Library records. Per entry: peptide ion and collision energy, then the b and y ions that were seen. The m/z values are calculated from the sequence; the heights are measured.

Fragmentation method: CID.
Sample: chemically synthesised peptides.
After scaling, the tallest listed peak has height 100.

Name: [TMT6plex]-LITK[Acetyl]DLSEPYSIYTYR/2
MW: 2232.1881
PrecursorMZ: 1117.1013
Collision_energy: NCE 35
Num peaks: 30
343.254 17 b1
439.230 6 y3
456.338 19 b2
557.386 11 b3
586.342 3 b8(2+)
602.293 12 y4
715.377 5 y5
716.400 4 b10(2+)
727.492 20 b4
753.859 2 y12(2+)
759.916 1 b11(2+)
802.409 10 y6
816.458 2 b12(2+)
842.518 100 b5
948.514 3 b14(2+)
955.603 23 b6
965.473 1 y7
1042.635 23 b7
1062.526 82 y8
1171.677 58 b8
1191.568 16 y9
1278.600 22 y10
1391.684 48 y11
1431.793 4 b10
1506.711 16 y12
1631.909 5 b12
1676.817 4 y13
1777.864 15 y14
1794.973 2 b13
1890.948 5 y15

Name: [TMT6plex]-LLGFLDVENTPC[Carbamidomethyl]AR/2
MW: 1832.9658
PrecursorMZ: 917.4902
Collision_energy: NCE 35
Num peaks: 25
343.254 27 b1
456.338 26 b2
503.239 19 y4
513.360 20 b3
587.780 2 y10(2+)
604.287 7 y5
660.428 29 b4
661.314 9 y11(2+)
718.330 29 y6
746.367 1 y13(2+)
773.512 19 b5
847.373 16 y7
888.539 100 b6
946.441 94 y8
987.608 14 b7
1061.468 23 y9
1116.650 23 b8
1174.552 21 y10
1230.693 11 b9
1321.620 11 y11
1331.741 18 b10
1378.642 44 y12
1491.726 31 y13
1588.824 2 b12
1659.861 4 b13

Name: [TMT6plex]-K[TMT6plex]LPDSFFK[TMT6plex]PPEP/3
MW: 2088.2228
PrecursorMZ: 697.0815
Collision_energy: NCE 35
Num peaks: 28
245.113 1 y2
294.218 4 b1(2+)
342.166 4 y3
350.760 11 b2(2+)
399.286 1 b3(2+)
439.219 33 y4
456.800 81 b4(2+)
472.276 1 y6(2+)
500.316 10 b5(2+)
545.810 7 y7(2+)
573.850 22 b6(2+)
587.428 7 b1
589.326 3 y8(2+)
646.840 18 y9(2+)
700.512 3 b2
796.477 11 y5
797.565 4 b3
826.013 100 b8(2+)
874.539 6 b9(2+)
912.592 7 b4
923.066 3 b10(2+)
943.545 6 y6
987.587 8 b11(2+)
1090.613 1 y7
1146.692 3 b6
1177.646 22 y8
1293.761 3 b7
1389.725 3 y10

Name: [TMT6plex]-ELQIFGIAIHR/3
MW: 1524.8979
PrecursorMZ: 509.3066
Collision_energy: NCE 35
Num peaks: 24
175.119 5 y1
213.135 1 y3(2+)
248.653 7 y4(2+)
305.195 9 y5(2+)
312.178 13 y2
333.706 15 y6(2+)
359.213 2 b1
407.240 45 y7(2+)
425.262 42 y3
463.782 8 y8(2+)
472.297 9 b2
496.299 75 y4
600.355 65 b3
609.383 19 y5
666.405 100 y6
676.400 19 b10(2+)
713.440 96 b4
813.473 32 y7
860.508 12 b5
917.529 39 b6
926.557 4 y8
1030.613 3 b7
1101.651 2 b8
1214.735 1 b9

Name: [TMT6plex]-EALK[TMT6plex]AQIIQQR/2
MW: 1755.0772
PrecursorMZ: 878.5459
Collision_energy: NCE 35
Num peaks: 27
303.178 2 y2
359.213 16 b1
430.250 13 b2
431.236 9 y3
486.318 3 b5(2+)
543.334 11 b3
544.320 17 y4
550.347 36 b6(2+)
606.889 22 b7(2+)
607.383 19 y8(2+)
657.404 13 y5
663.431 32 b8(2+)
699.443 100 y10(2+)
727.461 36 b9(2+)
785.463 17 y6
791.490 40 b10(2+)
856.500 43 y7
900.592 28 b4
971.629 16 b5
1099.688 28 b6
1212.772 27 b7
1213.758 34 y8
1325.856 24 b8
1326.842 26 y9
1397.879 20 y10
1453.914 9 b9
1581.973 17 b10

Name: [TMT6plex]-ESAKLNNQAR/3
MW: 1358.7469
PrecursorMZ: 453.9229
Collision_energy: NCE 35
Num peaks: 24
175.119 16 y1
187.611 3 y3(2+)
244.632 2 y4(2+)
246.156 9 y2
301.654 4 y5(2+)
323.192 3 b4(2+)
358.196 13 y6(2+)
359.213 5 b1
374.215 19 y3
379.734 14 b5(2+)
422.243 43 y7(2+)
436.756 100 b6(2+)
446.245 4 b2
488.258 22 y4
493.777 3 b7(2+)
501.278 3 y9(2+)
517.282 13 b3
557.806 2 b8(2+)
593.325 12 b9(2+)
602.300 42 y5
645.377 11 b4
715.385 11 y6
758.461 2 b5
843.480 2 y7

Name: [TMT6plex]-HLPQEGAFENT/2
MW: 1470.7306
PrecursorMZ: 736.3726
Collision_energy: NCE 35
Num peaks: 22
234.108 2 y2
363.151 3 y3
367.229 16 b1
417.737 2 b5(2+)
446.248 16 b6(2+)
480.313 53 b2
481.766 34 b7(2+)
510.219 8 y4
555.301 32 b8(2+)
577.366 2 b3
619.822 100 b9(2+)
638.278 4 y6
676.843 78 b10(2+)
705.424 48 b4
767.321 4 y7
834.467 26 b5
891.489 7 b6
962.526 45 b7
992.432 43 y9
1105.516 5 y10
1109.594 26 b8
1238.637 14 b9

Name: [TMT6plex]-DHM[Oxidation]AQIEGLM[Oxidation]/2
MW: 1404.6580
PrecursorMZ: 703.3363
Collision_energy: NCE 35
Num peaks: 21
279.137 5 y2
336.159 11 y3
345.197 7 b1
414.697 15 b5(2+)
465.201 10 y4
471.239 16 b6(2+)
482.256 7 b2
531.241 1 y9(2+)
535.761 27 b7(2+)
564.271 100 b8(2+)
578.285 11 y5
620.813 48 b9(2+)
629.291 12 b3
777.381 4 y7
828.387 23 b5
924.417 5 y8
941.471 36 b6
1061.475 3 y9
1070.514 36 b7
1127.535 8 b8
1240.619 8 b9

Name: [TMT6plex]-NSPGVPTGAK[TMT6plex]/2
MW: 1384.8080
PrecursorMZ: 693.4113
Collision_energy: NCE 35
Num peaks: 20
344.213 9 b1
351.721 1 y5(2+)
376.276 10 y1
401.255 1 y6(2+)
431.245 14 b2
447.313 2 y2
478.292 2 y8(2+)
504.334 8 y3
528.298 2 b3
585.319 8 b4
605.382 4 y4
684.388 100 b5
702.435 44 y5
801.503 1 y6
858.525 4 y7
882.488 3 b7
939.510 2 b8
955.577 31 y8
1010.547 7 b9
1042.609 7 y9